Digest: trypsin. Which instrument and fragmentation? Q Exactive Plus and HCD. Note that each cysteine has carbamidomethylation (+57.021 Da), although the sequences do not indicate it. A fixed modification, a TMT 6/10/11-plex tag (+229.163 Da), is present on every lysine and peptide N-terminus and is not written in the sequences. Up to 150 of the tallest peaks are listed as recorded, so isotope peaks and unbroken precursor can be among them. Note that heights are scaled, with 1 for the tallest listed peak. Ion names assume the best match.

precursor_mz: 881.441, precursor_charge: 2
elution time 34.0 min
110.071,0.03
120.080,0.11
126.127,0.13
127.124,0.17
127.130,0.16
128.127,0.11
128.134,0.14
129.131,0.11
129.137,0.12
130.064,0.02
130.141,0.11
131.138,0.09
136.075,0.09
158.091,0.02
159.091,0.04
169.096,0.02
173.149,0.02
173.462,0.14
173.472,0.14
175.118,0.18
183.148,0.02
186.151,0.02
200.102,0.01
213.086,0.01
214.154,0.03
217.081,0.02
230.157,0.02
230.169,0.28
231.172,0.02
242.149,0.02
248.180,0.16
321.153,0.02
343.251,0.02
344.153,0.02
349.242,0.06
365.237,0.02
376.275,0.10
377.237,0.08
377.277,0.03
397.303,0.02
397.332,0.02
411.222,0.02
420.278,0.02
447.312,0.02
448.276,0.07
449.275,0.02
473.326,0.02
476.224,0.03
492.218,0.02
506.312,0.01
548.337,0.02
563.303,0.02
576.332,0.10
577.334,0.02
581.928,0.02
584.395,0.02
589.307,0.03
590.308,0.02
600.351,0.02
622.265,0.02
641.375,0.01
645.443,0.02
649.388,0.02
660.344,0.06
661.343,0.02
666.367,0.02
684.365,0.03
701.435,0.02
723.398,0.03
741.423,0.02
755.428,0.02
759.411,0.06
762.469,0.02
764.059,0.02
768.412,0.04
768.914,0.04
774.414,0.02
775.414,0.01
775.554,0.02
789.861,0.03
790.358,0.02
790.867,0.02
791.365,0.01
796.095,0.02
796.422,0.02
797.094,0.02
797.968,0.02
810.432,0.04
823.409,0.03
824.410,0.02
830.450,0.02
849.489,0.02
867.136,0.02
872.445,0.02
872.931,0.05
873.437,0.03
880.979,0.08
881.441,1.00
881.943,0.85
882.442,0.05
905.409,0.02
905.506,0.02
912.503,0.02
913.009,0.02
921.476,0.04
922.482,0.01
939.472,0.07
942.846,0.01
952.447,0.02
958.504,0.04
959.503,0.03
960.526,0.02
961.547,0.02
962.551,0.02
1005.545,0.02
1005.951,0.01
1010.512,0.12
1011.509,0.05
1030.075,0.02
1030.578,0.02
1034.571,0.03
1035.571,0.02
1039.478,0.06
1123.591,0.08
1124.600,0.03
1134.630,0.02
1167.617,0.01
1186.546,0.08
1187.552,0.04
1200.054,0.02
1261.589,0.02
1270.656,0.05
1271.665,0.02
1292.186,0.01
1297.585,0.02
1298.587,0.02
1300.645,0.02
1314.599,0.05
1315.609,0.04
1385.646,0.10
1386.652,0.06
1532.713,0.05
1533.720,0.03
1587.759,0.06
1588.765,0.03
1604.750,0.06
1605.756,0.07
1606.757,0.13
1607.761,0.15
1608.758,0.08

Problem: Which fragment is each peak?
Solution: Imm-F at 120.080, reporter ion at 126.127, reporter ion at 127.124, reporter ion at 127.130, reporter ion at 128.127, reporter ion at 128.134, reporter ion at 129.131, reporter ion at 129.137, reporter ion at 130.141, reporter ion at 131.138, y1-NH3 at 158.091, y1 at 175.118, tag ion at 230.169, tag ion iso1 at 231.172, y3-NH3 at 344.153, a1 at 349.242, b1 at 377.237, a2 at 420.278, b2 at 448.276, b2 iso1 at 449.275, y4 at 492.218, a3 at 548.337, b3 at 576.332, b3 iso1 at 577.334, y5-NH3 at 622.265, b4 at 723.398, b5 at 810.432, y7 at 823.409, y7 iso1 at 824.410, prec-H2O^2+ at 872.445, prec-NH3^2+ at 872.931, prec-NH3^2+ iso1 at 873.437, prec^2+ at 881.441, prec^2+ iso1 at 881.943, prec^2+ iso2 at 882.442, b6-H2O at 921.476, b6-H2O iso1 at 922.482, b6 at 939.472, y8 at 952.447, b7 at 1010.512, b7 iso1 at 1011.509, y9 at 1039.478, b8 at 1123.591, b8 iso1 at 1124.600, y10 at 1186.546, y10 iso1 at 1187.552, b9 at 1270.656, b9 iso1 at 1271.665, y11-NH3 at 1297.585, y11-NH3 iso1 at 1298.587, y11 at 1314.599, y11 iso1 at 1315.609, y12 at 1385.646, y12 iso1 at 1386.652, b12 at 1587.759, b12 iso1 at 1588.765

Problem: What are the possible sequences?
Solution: FAQFSEALFMADR, confident, 99%

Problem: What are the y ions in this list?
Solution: y1, y4, y7, y8, y9, y10, y11 and y12.

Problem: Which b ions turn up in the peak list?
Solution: b1, b2, b3, b4, b5, b6, b7, b8, b9 and b12.

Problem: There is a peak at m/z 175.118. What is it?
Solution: Identity of m/z 175.118: y1 - the last residue (R), charge 1+.

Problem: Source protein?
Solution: Pre-mRNA-processing protein 45 (CTHT_0061180, G0SF87, Chaetomium thermophilum), residues 294 to 306.